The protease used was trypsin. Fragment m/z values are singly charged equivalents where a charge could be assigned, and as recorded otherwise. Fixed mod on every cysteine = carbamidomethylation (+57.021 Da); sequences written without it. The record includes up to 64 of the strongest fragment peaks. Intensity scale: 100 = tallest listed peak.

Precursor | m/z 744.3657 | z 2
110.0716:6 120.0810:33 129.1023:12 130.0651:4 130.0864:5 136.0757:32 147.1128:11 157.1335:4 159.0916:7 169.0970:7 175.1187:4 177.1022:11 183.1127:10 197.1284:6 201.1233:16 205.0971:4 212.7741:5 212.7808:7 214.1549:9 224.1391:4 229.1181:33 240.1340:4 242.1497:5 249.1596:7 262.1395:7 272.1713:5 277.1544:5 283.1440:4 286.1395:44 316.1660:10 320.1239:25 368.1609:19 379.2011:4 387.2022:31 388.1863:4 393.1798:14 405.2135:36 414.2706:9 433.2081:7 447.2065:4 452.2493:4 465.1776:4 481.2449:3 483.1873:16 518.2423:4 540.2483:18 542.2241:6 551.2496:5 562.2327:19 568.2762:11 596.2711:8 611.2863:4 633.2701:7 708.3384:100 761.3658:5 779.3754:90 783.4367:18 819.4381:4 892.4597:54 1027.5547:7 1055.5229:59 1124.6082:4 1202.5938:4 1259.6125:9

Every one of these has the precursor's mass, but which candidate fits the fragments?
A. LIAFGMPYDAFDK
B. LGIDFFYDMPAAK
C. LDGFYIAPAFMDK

Option: C; peptide: LDGFYIAPAFMDK. The b and y ions that match come to 2 for A, 1 for B and 15 for C.

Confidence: 99%
Annotation:
120.0810,F immonium
129.1023,y1-H2O+
130.0864,y1-NH3+
136.0757,Y immonium
147.1128,y1+
169.0970,int AP
177.1022,int GF-CO
201.1233,a2+
205.0971,int GF
229.1181,b2+
240.1340,int APA
249.1596,int YI-CO
262.1395,y2+
277.1544,int YI
286.1395,b3+
316.1660,int PAF
320.1239,int DGF
368.1609,int GFY
387.2022,int APAF
393.1798,y3+
405.2135,a4+
433.2081,b4+
447.2065,int PAFM
465.1776,int AFMD
481.2449,int GFYI
483.1873,int DGFY
540.2483,y4+
562.2327,int PAFMD
568.2762,a5+
596.2711,b5+
611.2863,y5+
708.3384,y6+
761.3658,y7-H2O+
779.3754,y7+
892.4597,y8+
1055.5229,y9+
1202.5938,y10+
1259.6125,y11+